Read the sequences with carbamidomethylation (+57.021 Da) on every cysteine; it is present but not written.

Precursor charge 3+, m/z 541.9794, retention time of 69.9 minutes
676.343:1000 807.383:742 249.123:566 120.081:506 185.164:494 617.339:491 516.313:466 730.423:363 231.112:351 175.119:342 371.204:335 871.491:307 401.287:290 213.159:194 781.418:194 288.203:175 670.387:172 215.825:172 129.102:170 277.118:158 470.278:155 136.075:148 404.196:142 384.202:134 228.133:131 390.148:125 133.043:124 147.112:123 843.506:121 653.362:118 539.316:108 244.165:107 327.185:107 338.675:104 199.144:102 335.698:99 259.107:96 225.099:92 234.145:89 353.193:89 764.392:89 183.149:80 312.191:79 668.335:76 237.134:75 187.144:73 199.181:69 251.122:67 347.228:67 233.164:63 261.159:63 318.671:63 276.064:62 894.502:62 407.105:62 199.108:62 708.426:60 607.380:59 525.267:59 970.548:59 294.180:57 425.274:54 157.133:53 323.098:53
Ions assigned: y1+ = 147.112, y2+ = 234.145, y3+ = 371.204, y5+ = 617.339, y6+ = 730.423, y7+ = 843.506, b3+ = 312.191, b4+ = 425.274, b5+ = 539.316, b6+ = 653.362, b7+ = 781.418, b8+ = 894.502, y1-H2O+ = 129.102, y3-H2O+ = 353.193, b3-H2O+ = 294.180, b7-NH3+ = 764.392, a2+ = 183.149, int(FVH) = 384.202, int(PTINNQ) = 668.335, imm(F) = 120.081
Call: LPTINNQLIFVHSK (prob. 99%)
Modifications: none | Elemental formula: C75H122N20O20 | Precursor error: +1.2 ppm | Bond coverage: 10 of 13 | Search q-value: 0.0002 | Neutral mass: 1622.916 Da | Residues the ladder does not order: L1-T3, F10-V11

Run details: Enzymatic digestion was performed using trypsin. Recorded with HCD fragmentation (instrument: Q Exactive HF-X).